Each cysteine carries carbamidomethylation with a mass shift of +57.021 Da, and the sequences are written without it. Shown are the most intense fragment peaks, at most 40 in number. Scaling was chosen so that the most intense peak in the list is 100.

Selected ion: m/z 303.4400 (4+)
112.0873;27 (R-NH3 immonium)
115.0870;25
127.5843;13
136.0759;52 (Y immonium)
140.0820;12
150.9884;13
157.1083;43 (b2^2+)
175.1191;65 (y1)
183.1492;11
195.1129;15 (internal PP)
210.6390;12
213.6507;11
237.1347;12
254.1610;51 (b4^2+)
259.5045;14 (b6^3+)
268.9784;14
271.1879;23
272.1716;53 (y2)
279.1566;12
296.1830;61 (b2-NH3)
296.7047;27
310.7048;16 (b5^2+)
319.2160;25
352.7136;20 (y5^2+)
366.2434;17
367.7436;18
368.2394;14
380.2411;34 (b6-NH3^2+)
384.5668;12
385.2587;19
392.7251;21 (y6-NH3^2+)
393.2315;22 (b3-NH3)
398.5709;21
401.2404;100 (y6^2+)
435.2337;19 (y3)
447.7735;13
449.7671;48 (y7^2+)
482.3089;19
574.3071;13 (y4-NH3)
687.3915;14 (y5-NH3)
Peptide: RRPPLRYPR
Posterior probability: 90%
Could also be: none
Mods: none; Molecular formula: C54H91N21O11; Share of listed intensity explained: 67%; Bonds covered: 7 of 8; Order taken from the database: none

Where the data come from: Sampled organism(s): Homo sapiens. Ions fragmented via HCD.